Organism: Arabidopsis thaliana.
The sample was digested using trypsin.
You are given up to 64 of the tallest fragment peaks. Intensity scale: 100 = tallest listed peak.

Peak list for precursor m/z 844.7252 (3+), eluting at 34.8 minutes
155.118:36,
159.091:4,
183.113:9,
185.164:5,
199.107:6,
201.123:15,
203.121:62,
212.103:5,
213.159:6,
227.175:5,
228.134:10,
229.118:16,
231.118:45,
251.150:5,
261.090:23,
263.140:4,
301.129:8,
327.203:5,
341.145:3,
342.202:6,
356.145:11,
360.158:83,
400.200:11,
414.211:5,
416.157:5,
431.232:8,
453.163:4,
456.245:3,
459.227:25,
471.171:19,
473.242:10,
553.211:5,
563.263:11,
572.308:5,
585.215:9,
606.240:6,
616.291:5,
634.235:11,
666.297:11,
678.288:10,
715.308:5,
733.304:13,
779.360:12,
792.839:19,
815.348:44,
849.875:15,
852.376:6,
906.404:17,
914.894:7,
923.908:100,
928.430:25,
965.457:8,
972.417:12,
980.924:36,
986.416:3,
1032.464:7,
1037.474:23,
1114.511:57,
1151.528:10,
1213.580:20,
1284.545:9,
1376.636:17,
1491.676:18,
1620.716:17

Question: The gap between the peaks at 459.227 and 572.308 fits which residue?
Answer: A residue mass of 113.084, that of leucine or isoleucine (L/I), matches the observed gap of 113.081.

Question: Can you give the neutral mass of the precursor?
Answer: Mass (neutral) 2531.154 Da, computed as (m/z − 1.00728) × 3.

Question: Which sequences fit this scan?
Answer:
#1 VMEVINPEEDYVWIHDYHLM, 0.99

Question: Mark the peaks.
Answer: 923.91: y14^2 | 360.16: b3 | 203.12: a2 | 1114.51: y8 | 231.12: b2 | 815.35: y6 | 980.92: y15^2 | 928.43: y7 | 459.23: b4 | 261.09: internal-ME | 1037.47: y16^2 | 1213.58: y9 | 471.17: internal-PEED | 1491.68: y11 | 1376.64: y10 | 1620.72: y12 | 229.12: internal-EV | 201.12: internal-EV-CO | 733.30: internal-PEEDYV | 972.42: y15-NH3^2 | 634.24: internal-PEEDY | 563.26: y4 | 400.20: y3 | 356.15: internal-PEE | 678.29: y5 | 473.24: internal-MEVI | 228.13: internal-IN | 1151.53: y18^2 | 431.23: a4 | 301.13: internal-YH | 914.89: y14-H2O^2 | 213.16: internal-VI | 342.20: internal-EVI | 572.31: b5 | 327.20: internal-VIN | 553.21: internal-HDYH | 185.16: internal-VI-CO | 414.21: internal-YHL | 251.15: internal-IH | 416.16: internal-HDY | 212.10: internal-NP | 159.09: immonium W | 263.14: y2 | 341.15: internal-NPE | 456.25: internal-EVIN

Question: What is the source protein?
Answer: Probable alpha,alpha-trehalose-phosphate synthase [UDP-forming] 9 (TPS9, Q9LRA7), residues 191 to 210; it is shared, with other genes numbering 1.

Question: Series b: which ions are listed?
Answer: b2, b3, b4 and b5.

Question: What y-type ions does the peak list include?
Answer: y2, y3, y4, y5, y6, y7, y8, y9, y10, y11, y12, y14, y15, y16 and y18.

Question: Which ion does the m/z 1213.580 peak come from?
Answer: Ion: y9. m/z: 1213.580. Corresponds to the last 9 residues (VWIHDYHLM), charge 1+.